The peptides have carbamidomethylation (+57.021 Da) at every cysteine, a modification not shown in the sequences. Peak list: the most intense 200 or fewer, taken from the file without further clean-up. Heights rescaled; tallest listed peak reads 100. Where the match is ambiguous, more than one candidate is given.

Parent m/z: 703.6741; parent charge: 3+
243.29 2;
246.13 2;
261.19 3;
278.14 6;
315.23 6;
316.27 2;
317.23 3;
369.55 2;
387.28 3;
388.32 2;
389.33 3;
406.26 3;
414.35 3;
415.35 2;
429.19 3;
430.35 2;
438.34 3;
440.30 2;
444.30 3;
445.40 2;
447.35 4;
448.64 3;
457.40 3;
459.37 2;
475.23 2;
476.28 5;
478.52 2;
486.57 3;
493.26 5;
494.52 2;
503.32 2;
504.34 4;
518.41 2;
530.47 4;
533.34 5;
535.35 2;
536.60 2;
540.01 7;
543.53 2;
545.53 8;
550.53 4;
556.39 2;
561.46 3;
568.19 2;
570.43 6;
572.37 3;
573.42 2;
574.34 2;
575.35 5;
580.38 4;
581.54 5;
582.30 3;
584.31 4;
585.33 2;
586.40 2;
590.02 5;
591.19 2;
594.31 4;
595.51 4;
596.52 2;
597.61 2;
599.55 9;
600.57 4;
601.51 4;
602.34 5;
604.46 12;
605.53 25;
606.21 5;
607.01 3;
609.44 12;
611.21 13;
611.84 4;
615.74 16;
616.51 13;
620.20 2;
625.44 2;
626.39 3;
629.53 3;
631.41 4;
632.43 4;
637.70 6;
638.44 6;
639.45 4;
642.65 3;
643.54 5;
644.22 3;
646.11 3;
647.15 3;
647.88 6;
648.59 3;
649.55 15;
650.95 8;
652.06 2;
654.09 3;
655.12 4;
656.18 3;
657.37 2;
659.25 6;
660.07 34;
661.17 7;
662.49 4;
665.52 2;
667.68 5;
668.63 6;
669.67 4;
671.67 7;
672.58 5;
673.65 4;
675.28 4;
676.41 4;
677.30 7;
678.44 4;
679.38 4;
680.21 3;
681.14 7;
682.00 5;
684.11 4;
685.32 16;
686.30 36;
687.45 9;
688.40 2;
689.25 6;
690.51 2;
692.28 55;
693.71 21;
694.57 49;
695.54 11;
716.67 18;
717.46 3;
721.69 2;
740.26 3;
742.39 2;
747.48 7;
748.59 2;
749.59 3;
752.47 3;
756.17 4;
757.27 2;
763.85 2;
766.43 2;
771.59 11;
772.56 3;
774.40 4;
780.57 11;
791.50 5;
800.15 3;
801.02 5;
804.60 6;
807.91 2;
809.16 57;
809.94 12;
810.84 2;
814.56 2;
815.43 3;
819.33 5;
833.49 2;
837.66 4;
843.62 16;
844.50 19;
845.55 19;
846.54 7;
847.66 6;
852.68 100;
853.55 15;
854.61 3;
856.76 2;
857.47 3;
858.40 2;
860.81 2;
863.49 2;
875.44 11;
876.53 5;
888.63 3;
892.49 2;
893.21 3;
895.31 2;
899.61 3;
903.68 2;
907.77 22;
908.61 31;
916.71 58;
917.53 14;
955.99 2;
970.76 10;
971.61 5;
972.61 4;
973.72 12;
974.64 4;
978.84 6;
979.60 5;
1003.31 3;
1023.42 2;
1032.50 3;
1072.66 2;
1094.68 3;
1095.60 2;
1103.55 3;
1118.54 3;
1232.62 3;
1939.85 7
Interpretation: YNQSGQLTQTIQYHNTGR
Probability: 0.99
Modifications: none | Intensity explained: 33% | Bond coverage: 12 of 17 | Residues the ladder does not order: T10-I11, H14-R18
Annotation: y15(2+) = 852.68 | y16(2+) = 916.71 | y14(2+) = 809.16 | y11(2+) = 660.07 | y16-H2O(3+) = 605.53 | y16-H2O(2+) or y16-NH3(2+) = 907.77 | y12(2+) = 716.67 | y15-H2O(2+) = 843.62 | y17(3+) = 649.55 | y17(2+) = 973.72 | y10(2+) = 609.44 | y13-H2O(2+) = 771.59 | y13(2+) = 780.57 | y7 = 875.44 | y9(2+) = 545.53 | y11-H2O(2+) = 650.95 | y6 = 747.48 | b2 = 278.14 | b4 = 493.26 | y7 iso1 = 876.53 | b7 = 791.50 | y5 = 584.31 | b3 = 406.26 | b8 = 892.49 | y5 iso1 = 585.33 | y6 iso1 = 748.59

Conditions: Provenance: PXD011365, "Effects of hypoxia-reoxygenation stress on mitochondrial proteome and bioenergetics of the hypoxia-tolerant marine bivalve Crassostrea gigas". Source organism: Magallana gigas. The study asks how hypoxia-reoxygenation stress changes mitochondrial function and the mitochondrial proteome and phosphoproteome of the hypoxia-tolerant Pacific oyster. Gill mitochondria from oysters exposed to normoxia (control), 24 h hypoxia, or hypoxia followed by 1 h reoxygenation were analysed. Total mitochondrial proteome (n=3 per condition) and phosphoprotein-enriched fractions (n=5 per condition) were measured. Recorded for this sample: material: gill mitochondria; extract: phosphoprotein-enriched mitochondrial proteins. Protease used: trypsin. Fragment tolerance: 0.5 m/z.